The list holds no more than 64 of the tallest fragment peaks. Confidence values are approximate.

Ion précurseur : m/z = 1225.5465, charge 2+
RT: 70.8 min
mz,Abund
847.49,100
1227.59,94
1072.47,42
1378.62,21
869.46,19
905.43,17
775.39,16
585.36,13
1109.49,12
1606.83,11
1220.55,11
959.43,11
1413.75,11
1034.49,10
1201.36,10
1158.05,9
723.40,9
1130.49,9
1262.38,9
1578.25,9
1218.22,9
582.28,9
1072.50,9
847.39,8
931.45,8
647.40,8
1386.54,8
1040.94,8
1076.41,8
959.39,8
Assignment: DIEDDIEEIGTWEDNSQNISK
Confidence in the match: high
Other contenders: none close
PTMs: none
Formula: C102H156N26O44
Cleavages seen: 5 of 20
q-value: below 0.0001
Observed mass: 2449.078 Da
Assignments:
| m/z | ion |
|---|---|
| 905.43 | y8 |
| 959.39 | b8 |
| 1034.49 | y9 |
| 1072.47 | b9 |
| 1220.55 | y10 |
| 1378.62 | y12 |

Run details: This sample is of Arabidopsis thaliana origin. Recorded for this sample: extract: IgG bead affinity purification, in-gel tryptic digest. The digesting enzyme was trypsin. Data acquired on maXis.